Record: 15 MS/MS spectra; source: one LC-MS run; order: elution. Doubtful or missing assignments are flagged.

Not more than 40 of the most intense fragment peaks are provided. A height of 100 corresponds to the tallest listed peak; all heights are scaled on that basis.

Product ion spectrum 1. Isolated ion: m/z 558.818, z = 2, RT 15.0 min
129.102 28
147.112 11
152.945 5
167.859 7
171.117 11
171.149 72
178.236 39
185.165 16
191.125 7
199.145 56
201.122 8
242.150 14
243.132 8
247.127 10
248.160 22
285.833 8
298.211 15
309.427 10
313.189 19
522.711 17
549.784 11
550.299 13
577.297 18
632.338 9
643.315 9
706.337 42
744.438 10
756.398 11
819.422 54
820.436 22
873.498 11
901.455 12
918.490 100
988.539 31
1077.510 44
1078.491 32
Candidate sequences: {"KDEAQALLTK": "very likely, 90%"}
Intensity explained: 17%
Ions assigned: [(129.102, "y1-18"), (147.112, "y1"), (248.160, "y2"), (550.299, "p-17(2+)"), (643.315, "b6"), (756.398, "b7"), (873.498, "y8"), (988.539, "y9")]

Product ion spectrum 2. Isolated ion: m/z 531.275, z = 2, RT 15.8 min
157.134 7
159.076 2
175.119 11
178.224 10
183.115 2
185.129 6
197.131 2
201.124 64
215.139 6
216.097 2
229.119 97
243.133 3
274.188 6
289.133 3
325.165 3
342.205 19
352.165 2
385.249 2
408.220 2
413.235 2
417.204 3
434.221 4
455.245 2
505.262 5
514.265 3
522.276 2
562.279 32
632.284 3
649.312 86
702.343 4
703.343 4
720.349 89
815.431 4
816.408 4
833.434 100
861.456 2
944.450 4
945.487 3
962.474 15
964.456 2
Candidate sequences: {"VELASGAQMR": "near certain, 99%"}
Intensity explained: 92%
Ions assigned: [(157.134, "internal LA-28"), (159.076, "internal AS"), (175.119, "y1"), (185.129, "internal LA"), (201.124, "a2"), (215.139, "internal EL-28"), (216.097, "internal ASG"), (229.119, "b2"), (243.133, "internal EL"), (289.133, "y2-17"), (342.205, "b3"), (352.165, "y7-17(2+)"), (408.220, "y8-18(2+)"), (434.221, "y3"), (505.262, "y4"), (522.276, "p-18(2+)"), (562.279, "y5"), (632.284, "y6-17"), (649.312, "y6"), (702.343, "y7-18"), (720.349, "y7"), (815.431, "y8-18"), (816.408, "y8-17"), (833.434, "y8"), (962.474, "y9")]

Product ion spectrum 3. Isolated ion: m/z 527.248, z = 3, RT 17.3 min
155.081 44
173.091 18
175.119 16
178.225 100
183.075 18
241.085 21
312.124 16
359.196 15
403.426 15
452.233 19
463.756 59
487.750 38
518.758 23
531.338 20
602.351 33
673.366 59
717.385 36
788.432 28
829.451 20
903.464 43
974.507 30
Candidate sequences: {"EAEEFADADAEVKR": "very likely, 90%"}
Intensity explained: 46%
Ions assigned: [(173.091, "a2"), (175.119, "y1"), (183.075, "b2-18"), (312.124, "b3-18"), (359.196, "y6(2+)"), (452.233, "y8(2+)"), (487.750, "y9(2+)"), (602.351, "y5"), (717.385, "y6"), (788.432, "y7"), (903.464, "y8"), (974.507, "y9")]

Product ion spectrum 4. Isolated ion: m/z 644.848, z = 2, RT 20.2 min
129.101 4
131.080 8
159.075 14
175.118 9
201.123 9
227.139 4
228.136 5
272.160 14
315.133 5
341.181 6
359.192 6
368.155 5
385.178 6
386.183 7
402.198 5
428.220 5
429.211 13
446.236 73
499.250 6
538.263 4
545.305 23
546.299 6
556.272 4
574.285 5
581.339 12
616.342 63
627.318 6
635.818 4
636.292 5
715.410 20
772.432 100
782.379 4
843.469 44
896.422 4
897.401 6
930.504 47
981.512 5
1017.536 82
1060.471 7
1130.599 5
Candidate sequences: {"SSIASAGVAVPSSR": "toss-up, 55%", "SSISAAGVAVPSSR": "long shot, 15%"}
Two adjacent residues could be the other way round.
Ions assigned for the leading candidate: [(131.080, "internal AS-28"), (159.075, "internal AS"), (175.118, "y1"), (201.123, "internal SI"), (228.136, "internal AGV"), (272.160, "internal SIA"), (341.181, "b4-18"), (359.192, "b4"), (429.211, "y4-17"), (446.236, "y4"), (499.250, "b6-18"), (545.305, "y5"), (556.272, "b7-18"), (574.285, "b7"), (616.342, "y6"), (715.410, "y7"), (772.432, "y8"), (930.504, "y10")]

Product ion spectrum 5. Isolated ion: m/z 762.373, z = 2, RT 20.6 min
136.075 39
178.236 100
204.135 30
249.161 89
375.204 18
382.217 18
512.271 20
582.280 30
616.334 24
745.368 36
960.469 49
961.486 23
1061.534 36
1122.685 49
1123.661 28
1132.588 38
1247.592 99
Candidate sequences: {"YIDATSQELQAER": "very likely, 90%"}
Intensity explained: 49%
Ions assigned: [(136.075, "Y immonium"), (249.161, "a2"), (375.204, "y3"), (616.334, "y5"), (960.469, "y8"), (1061.534, "y9"), (1247.592, "y11")]

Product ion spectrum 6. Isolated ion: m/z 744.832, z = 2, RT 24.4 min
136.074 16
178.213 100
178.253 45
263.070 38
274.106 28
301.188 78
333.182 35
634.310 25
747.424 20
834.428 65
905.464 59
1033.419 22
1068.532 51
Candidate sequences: {"SADM[Oxidation]YASIDSVADK": "very likely, 90%"}
Intensity explained: 52%
Ions assigned: [(263.070, "internal DM[Oxidation]"), (274.106, "b3"), (333.182, "y3"), (634.310, "y6"), (834.428, "y8"), (905.464, "y9"), (1068.532, "y10")]

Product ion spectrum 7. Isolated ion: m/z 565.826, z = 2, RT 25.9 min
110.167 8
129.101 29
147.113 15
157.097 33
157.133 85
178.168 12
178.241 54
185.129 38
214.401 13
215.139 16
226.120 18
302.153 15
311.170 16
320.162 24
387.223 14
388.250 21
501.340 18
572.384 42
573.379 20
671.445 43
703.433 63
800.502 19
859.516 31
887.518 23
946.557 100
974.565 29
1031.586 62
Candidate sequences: {"VGSSEVALLQK": "near certain, 99%"}
Intensity explained: 55%
Ions assigned: [(129.101, "a2"), (147.113, "y1"), (157.097, "b2"), (157.133, "internal AL-28"), (185.129, "internal AL"), (226.120, "b3-18"), (388.250, "y3"), (501.340, "y4"), (572.384, "y5"), (671.445, "y6"), (800.502, "y7"), (887.518, "y8"), (974.565, "y9"), (1031.586, "y10")]

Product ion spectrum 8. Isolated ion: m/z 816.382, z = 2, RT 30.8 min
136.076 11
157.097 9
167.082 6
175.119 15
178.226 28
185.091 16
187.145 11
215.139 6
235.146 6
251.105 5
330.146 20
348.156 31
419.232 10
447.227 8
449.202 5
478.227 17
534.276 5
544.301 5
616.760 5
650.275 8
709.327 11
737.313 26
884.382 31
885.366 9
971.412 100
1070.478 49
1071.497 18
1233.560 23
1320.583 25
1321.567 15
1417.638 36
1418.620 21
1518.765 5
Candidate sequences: {"ITPSYVSFSGDSTDR": "near certain, 99%"}
Intensity explained: 78%
Ions assigned: [(136.076, "Y immonium"), (157.097, "internal PS-28"), (167.082, "internal PS-18"), (175.119, "y1"), (185.091, "internal PS"), (187.145, "a2"), (215.139, "b2"), (251.105, "internal SY"), (330.146, "internal PSY-18"), (348.156, "internal PSY"), (447.227, "internal PSYV"), (478.227, "y4"), (650.275, "y6"), (709.327, "y13(2+)"), (737.313, "y7"), (884.382, "y8"), (971.412, "y9"), (1070.478, "y10"), (1233.560, "y11"), (1320.583, "y12"), (1417.638, "y13")]

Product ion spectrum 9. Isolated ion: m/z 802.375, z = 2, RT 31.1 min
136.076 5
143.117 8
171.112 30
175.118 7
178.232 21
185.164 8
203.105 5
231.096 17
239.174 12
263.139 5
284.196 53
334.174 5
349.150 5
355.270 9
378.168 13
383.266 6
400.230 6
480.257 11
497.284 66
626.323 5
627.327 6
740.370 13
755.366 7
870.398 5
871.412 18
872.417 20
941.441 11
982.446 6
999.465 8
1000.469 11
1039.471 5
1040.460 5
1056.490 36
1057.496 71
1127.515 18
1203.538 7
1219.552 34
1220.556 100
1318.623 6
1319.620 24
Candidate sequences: {"TEFVWADGAEHDVK": "very likely, 90%"}
Intensity explained: 12%
Ions assigned: [(203.105, "a2"), (231.096, "b2"), (378.168, "b3"), (480.257, "y4-18"), (755.366, "y7"), (870.398, "y8"), (941.441, "y9"), (1127.515, "y10")]
Another precursor seems to contribute: VALVYGQMNEPPGAR (2+), giving b2 171.112, y1 175.118, b3 284.196, b4 383.266, y4 400.230, y5 497.284, y6 626.323, y7 740.370, y8 871.412, y9 999.465, y10 1056.490, y11 1219.552, y12 1318.623

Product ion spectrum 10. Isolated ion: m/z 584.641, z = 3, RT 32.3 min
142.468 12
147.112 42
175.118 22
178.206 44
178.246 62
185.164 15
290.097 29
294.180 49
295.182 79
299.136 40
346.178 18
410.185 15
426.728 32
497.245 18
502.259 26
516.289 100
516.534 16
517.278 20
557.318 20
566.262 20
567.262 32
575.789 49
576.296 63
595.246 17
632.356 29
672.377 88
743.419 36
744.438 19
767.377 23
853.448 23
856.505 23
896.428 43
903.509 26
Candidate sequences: {"LANDPQAGELAGVGLNGR": "very likely, 90%"}
Intensity explained: 31%
Ions assigned: [(175.118, "y1"), (346.178, "y3"), (516.289, "y5"), (672.377, "y7"), (743.419, "y8"), (767.377, "b8"), (856.505, "y9"), (896.428, "b9")]

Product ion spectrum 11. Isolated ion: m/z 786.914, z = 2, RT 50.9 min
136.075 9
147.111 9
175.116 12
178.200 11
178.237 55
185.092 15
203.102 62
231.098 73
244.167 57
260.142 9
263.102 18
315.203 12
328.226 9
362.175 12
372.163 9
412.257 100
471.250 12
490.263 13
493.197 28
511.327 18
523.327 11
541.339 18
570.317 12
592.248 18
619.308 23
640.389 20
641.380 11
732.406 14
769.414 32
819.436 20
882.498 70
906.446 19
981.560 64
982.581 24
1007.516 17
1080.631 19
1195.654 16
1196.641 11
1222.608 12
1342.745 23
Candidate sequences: {"TEFDVVLEEVPAPK": "near certain, 99%"}
Intensity explained: 63%
Ions assigned: [(147.111, "y1"), (203.102, "a2"), (231.098, "b2"), (244.167, "y2"), (263.102, "internal FD"), (315.203, "y3"), (362.175, "internal FDV"), (412.257, "y4"), (471.250, "internal VLEE"), (493.197, "b4"), (511.327, "y5"), (769.414, "y7"), (882.498, "y8"), (981.560, "y9"), (1080.631, "y10"), (1195.654, "y11"), (1342.745, "y12")]

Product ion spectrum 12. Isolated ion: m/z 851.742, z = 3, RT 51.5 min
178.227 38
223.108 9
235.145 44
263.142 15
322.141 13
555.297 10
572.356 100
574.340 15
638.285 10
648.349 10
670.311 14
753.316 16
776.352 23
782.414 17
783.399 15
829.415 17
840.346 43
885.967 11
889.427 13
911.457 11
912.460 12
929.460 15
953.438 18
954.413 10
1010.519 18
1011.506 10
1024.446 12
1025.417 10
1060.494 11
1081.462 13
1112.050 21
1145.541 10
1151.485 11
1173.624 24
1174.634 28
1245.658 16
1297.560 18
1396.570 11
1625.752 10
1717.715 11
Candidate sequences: {"IDPASGEIAGVFVSEQLSDTDM[Oxidation]GAK": "very likely, 90%"}
Intensity explained: 28%
Ions assigned: [(638.285, "y6"), (670.311, "b7"), (753.316, "y7"), (776.352, "y8-64"), (783.399, "b8"), (840.346, "y8"), (911.457, "b10"), (912.460, "b10 13C"), (953.438, "y9"), (1010.519, "b11"), (1297.560, "y12"), (1625.752, "y15-17")]

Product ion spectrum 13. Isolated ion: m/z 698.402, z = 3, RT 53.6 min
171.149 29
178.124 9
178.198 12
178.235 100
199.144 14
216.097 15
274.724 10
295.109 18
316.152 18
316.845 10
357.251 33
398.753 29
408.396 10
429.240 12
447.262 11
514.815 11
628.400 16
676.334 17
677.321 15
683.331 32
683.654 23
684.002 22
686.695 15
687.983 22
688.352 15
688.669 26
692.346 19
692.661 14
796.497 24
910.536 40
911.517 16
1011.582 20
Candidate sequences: {"VVSLDLSTPGLTGGPAASLPLK": "very likely, 90%"}
Intensity explained: 37%
Ions assigned: [(171.149, "a2"), (199.144, "b2"), (216.097, "internal TGG"), (316.152, "internal SLD"), (357.251, "y3"), (398.753, "y8(2+)"), (447.262, "y10-17(2+)"), (628.400, "y6"), (796.497, "y8"), (910.536, "y10"), (1011.582, "y11")]

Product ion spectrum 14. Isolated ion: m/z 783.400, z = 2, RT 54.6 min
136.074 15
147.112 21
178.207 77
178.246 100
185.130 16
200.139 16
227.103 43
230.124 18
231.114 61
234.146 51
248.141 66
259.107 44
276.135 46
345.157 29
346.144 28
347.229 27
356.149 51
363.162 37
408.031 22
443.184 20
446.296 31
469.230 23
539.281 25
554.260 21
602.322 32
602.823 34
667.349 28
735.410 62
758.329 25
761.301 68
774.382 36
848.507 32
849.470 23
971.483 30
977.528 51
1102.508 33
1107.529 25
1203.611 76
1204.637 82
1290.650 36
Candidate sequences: {"QFSPEEISAMVLSK": "near certain, 99%"}
Intensity explained: 59%
Ions assigned: [(147.112, "y1"), (227.103, "internal PE"), (231.114, "internal MV"), (234.146, "y2"), (248.141, "a2"), (259.107, "b2-17"), (276.135, "b2"), (345.157, "b3-18"), (346.144, "b3-17"), (347.229, "y3"), (363.162, "b3"), (443.184, "b4-17"), (446.296, "y4"), (469.230, "internal PEEI"), (602.322, "y11(2+)"), (602.823, "y11(2+) 13C"), (735.410, "y7"), (774.382, "p-18(2+)"), (848.507, "y8"), (977.528, "y9"), (1102.508, "b10-18"), (1203.611, "y11"), (1290.650, "y12")]

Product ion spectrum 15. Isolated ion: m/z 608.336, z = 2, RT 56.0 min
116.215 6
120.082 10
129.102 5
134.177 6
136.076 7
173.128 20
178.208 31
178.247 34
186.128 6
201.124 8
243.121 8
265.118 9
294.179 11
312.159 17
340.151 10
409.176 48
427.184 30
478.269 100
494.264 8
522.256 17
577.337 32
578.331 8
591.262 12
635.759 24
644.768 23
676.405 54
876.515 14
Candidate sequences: {"[Gln->pyro-Glu]-QDISIVVPSFK": "near certain, 99%"}
Intensity explained: 67%
Ions assigned: [(120.082, "F immonium"), (129.102, "y1-18"), (173.128, "internal IS-28"), (201.124, "internal IS"), (294.179, "y2"), (312.159, "a3"), (340.151, "b3"), (409.176, "b4-18"), (427.184, "b4"), (478.269, "y4"), (522.256, "b5-18"), (577.337, "y5"), (676.405, "y6"), (876.515, "y8")]

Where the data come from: The sample was obtained from Pyropia haitanensis. Recorded for this sample: material: thalli; treatment: hydrated (control). Protease for the digest: trypsin. Spectra were acquired by HCD fragmentation; the instrument was Orbitrap Fusion Lumos.